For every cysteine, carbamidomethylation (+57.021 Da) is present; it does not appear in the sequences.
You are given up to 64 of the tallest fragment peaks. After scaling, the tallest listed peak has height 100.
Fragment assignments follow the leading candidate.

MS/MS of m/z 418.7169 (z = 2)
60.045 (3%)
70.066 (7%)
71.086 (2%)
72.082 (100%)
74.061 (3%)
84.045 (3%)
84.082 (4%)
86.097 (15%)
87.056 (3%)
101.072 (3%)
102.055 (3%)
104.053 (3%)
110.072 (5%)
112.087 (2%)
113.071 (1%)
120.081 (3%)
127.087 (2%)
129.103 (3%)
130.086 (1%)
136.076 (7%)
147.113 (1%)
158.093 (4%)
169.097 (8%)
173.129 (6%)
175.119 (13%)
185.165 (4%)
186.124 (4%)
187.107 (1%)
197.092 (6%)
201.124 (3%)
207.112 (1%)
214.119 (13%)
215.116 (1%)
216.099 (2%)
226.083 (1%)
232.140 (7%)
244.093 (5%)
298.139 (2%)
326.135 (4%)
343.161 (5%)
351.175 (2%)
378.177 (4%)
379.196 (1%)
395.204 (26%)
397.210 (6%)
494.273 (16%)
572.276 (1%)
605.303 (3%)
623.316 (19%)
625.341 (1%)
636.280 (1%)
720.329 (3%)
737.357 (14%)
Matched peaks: y1 at 175.119, y2 at 232.140, y3 at 395.204, y4 at 494.273, y5 at 623.316, y6 at 737.357, b2 at 214.119, b3 at 343.161, y1-17 at 158.093, y2-17 at 215.116, y3-17 at 378.177, y6-17 at 720.329, b2-17 at 197.092, b3-17 at 326.135, a2 at 186.124, internal NE-28 at 216.099, internal NE-18 at 226.083, internal NE at 244.093, immonium V at 72.082, immonium E-18 at 84.045, immonium N at 87.056, immonium E at 102.055, immonium R-17 at 112.087, immonium Y at 136.076
Candidate sequences:
* VNEVYGR (confidence 99%)
Theoretical neutral mass: 835.4188 Da; Mass error: +0.5 ppm; Share of listed intensity explained: 73%; Bond coverage: 6 of 6; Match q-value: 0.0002; Order taken from the database: none

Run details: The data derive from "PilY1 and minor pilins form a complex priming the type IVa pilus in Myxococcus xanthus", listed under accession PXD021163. Sample: Myxococcus xanthus DK 1622. Experimental condition: strain: DK1622 derivative. The protease used was trypsin. Instrument used: Q Exactive.